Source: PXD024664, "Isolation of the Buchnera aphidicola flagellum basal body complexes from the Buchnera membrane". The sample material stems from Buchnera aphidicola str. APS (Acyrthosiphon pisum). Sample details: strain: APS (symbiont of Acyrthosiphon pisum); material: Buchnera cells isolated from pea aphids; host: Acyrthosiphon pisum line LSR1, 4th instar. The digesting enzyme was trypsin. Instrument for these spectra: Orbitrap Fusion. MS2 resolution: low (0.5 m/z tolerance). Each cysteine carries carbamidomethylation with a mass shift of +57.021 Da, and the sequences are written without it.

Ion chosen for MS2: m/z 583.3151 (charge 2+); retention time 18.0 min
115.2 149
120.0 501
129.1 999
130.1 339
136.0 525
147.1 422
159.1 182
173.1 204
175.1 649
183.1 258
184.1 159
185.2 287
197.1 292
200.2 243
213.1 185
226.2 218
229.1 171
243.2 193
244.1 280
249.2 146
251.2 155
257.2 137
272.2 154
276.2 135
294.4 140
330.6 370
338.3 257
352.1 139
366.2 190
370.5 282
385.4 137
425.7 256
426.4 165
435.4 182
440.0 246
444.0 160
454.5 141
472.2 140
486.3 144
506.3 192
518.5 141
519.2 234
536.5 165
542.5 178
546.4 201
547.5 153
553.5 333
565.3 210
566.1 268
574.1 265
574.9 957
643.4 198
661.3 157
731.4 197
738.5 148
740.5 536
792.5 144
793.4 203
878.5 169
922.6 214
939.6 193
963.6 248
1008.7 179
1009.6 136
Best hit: (pyro)-QTGRPHAFLR
Probability correct: 99%
PTMs: cyclisation to pyroglutamate on the N-terminus; Molecular formula: C52H80N18O13; Calculated mass: 1164.6152 Da; Mass error: +0.4 ppm; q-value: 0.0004; Protein: Small ribosomal subunit protein uS14 (rpsN, P57578); Observed mass: 1164.616 Da
Marked peaks:
y1 +R: 175.1
y3 +FL: 435.4
y4 +A: 506.3
y5 +H: 643.4
y6 +P: 740.5
b2 +(pyro)-QT: 213.1
b4 +GR: 426.4
b6^2+ +PH: 330.6
b7 +A: 731.4
b8 +F: 878.5
a2: 185.2
imm. F: 120.0